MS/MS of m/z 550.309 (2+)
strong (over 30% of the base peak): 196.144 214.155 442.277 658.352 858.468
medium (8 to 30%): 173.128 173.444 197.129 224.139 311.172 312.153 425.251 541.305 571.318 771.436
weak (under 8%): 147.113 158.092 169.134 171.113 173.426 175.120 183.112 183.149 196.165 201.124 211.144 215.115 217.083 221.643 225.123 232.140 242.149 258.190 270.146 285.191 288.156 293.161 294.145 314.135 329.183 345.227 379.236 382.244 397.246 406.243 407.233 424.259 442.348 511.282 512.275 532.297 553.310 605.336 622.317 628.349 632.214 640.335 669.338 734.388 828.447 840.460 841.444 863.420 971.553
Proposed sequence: QISLSEPIGR (prob. 0.99)
Protein match: Transcriptional regulator, SorC family (cggR, Q181U1)
Position in protein: 28-37
Residues whose order the peaks leave open: L4-S5
Ion assignments:
* 158.092 = y1-NH3
* 171.113 = int. IG
* 173.128 = int. IS-CO
* 175.120 = y1
* 183.112 = int. IS-H2O
* 183.149 = int. PI-CO
* 201.124 = int. IS
* 211.144 = int. PI
* 214.155 = a2
* 215.115 = y2-NH3
* 217.083 = int. SE
* 224.139 = b2-H2O
* 225.123 = b2-NH3
* 232.140 = y2
* 242.149 = b2
* 270.146 = int. SLS-H2O
* 288.156 = int. SLS
* 311.172 = b3-H2O
* 312.153 = b3-NH3
* 314.135 = int. SEP
* 329.183 = b3
* 345.227 = y3
* 424.259 = b4-H2O
* 425.251 = y4-NH3
* 442.277 = y4
* 511.282 = b5-H2O
* 512.275 = b5-NH3
* 541.305 = precursor-H2O²⁺
* 553.310 = y5-H2O
* 571.318 = y5
* 640.335 = b6-H2O
* 771.436 = y7
* 840.460 = y8-H2O
* 841.444 = y8-NH3
* 858.468 = y8
* 971.553 = y9

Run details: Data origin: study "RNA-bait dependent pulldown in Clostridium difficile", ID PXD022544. The sample was prepared from Clostridioides difficile 630. Experimental condition: strain: 630; material: cell lysate; extract: RNA-bait pull-down eluate (streptavidin beads). Protein digestion was performed with trypsin. Peptides were fragmented with HCD and the spectra were recorded on Orbitrap Fusion.